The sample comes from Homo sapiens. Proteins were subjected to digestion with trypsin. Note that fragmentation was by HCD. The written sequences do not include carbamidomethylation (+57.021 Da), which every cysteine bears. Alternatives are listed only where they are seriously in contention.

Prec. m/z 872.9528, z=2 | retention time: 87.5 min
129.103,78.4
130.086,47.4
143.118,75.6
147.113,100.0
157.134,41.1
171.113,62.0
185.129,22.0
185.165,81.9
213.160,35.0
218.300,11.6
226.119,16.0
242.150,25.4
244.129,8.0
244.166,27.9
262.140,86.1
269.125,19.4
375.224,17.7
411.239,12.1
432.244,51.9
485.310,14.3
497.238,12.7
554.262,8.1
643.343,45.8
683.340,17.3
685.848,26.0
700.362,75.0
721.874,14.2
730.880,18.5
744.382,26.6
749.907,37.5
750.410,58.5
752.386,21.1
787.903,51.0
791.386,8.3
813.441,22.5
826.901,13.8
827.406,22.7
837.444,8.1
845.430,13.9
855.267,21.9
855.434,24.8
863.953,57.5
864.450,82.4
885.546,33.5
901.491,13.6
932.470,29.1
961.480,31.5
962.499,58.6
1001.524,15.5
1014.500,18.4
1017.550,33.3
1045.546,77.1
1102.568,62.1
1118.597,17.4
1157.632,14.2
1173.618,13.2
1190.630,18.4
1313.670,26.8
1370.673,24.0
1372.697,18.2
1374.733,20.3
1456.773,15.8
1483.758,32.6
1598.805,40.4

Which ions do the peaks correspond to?
129.103 (y_1-18) | 130.086 (y_1-17) | 143.118 (a_2) | 147.113 (y_1) | 171.113 (b_2) | 242.150 (b_3) | 244.129 (y_2-18) | 262.140 (y_2) | 269.125 (internal GPN) | 375.224 (y_3) | 432.244 (y_4) | 497.238 (internal PNGLD) | 643.343 (y_6) | 683.340 (y_7-17) | 685.848 (b_14(2+)) | 700.362 (y_7) | 744.382 (b_7) | 752.386 (y_14(2+)) | 787.903 (y_15(2+)) | 791.386 (b_16-17(2+)) | 813.441 (y_8) | 837.444 (y_16(2+)) | 845.430 (b_8) | 863.953 (parent-18(2+)) | 864.450 (parent-17(2+)) | 932.470 (b_9) | 1001.524 (y_10) | 1017.550 (a_10) | 1045.546 (b_10) | 1102.568 (b_11) | 1157.632 (y_11) | 1313.670 (b_13) | 1370.673 (b_14) | 1372.697 (y_13-17) | 1483.758 (b_15) | 1598.805 (b_16)

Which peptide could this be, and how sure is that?
AVANTMRTSLGPNGLDK
Match probability: 99%